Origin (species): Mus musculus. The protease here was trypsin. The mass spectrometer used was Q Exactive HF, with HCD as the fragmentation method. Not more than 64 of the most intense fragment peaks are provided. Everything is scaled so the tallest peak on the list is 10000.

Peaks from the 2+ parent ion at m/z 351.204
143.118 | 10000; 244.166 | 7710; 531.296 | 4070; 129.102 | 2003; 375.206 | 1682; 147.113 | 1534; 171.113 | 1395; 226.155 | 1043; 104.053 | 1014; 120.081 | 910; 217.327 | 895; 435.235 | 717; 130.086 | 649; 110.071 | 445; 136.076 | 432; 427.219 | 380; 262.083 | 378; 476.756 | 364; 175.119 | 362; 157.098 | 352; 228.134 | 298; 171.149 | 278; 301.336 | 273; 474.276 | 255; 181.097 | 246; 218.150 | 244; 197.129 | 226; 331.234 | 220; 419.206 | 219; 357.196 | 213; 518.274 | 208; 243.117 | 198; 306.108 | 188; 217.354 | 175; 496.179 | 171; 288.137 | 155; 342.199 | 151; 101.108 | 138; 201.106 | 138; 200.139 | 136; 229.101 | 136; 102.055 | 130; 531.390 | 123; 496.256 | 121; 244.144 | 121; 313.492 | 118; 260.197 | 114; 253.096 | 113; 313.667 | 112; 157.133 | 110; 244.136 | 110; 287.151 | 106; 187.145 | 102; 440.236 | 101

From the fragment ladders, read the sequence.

In neutral form, the 2+ precursor at m/z 351.204 has a mass of 700.393 Da.

Starting from water plus a proton (19.018), the y series reads from the C-terminus:
y1 147.113: +128.095 = K
y2 244.166: +97.053 = P
y3 375.206: +131.040 = M
y4 474.276: +99.070 = V
y5 531.296: +57.020 = G
Step from the last y ion to MH+: 170.10 = a gap, perhaps A + V, or G + L/I

b-ion series, N-terminus onward, starting at 1.007 (a proton):
b2 171.113: +170.106 = a gap, perhaps A + V, or G + L/I
b3 228.134: +57.021 = G

Together the steps give <gap 170.106>GVMPK, with each open stretch written as its mass.

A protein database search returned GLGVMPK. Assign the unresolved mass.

The gap of 170.106 is GL, calculated 170.106.
Whole peptide: calculated 700.394 Da, measured 700.393.

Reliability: secure
Interpreted peaks: 101.11 = Imm-K | 104.05 = Imm-M | 129.10 = y1-H2O | 130.09 = y1-NH3 | 143.12 = a2 | 147.11 = y1 | 157.10 = internal GV | 171.11 = b2 | 200.14 = a3 | 201.11 = internal MP-CO | 226.16 = y2-H2O | 228.13 = b3 | 229.10 = internal MP | 244.17 = y2 | 288.14 = internal GVM | 342.20 = p-H2O^2+ | 357.20 = y3-H2O | 375.21 = y3 | 440.24 = b5-H2O | 474.28 = y4 | 531.30 = y5